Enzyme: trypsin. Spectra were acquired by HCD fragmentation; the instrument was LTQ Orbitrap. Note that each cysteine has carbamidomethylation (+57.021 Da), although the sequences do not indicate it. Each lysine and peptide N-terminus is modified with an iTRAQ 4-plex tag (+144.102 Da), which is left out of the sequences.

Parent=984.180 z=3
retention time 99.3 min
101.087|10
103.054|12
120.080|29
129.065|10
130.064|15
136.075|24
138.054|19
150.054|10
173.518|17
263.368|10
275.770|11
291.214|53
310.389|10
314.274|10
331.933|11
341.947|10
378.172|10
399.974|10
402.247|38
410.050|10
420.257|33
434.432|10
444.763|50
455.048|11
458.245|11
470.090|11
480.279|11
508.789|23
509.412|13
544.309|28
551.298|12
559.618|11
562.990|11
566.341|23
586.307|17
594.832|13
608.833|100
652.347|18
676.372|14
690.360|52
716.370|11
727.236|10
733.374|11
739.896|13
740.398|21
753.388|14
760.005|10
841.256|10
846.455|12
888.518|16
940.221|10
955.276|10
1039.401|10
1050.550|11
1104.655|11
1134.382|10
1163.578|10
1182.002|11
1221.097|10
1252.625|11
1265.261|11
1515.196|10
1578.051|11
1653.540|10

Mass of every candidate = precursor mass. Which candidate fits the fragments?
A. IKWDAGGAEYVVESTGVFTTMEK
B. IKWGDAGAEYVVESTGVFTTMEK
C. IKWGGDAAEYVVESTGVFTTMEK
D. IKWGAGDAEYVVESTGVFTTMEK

Answer: B (IKWGDAGAEYVVESTGVFTTMEK). Matched b and y ions per candidate: 11 for A, 13 for B, 10 for C and 10 for D.

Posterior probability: 99%
Marked peaks:
F immonium 120.080
int AG 129.065
Y immonium 136.075
y1+ 291.214
y2-H2O+ 402.247
y2+ 420.257
b5++ 444.763
b6++ 480.279
b7++ 508.789
b8++ 544.309
y3+ 551.298
b9++ 608.833
y4+ 652.347
b10++ 690.360
b11++ 739.896
b11++ isotope 740.398
y5+ 753.388
b5+ 888.518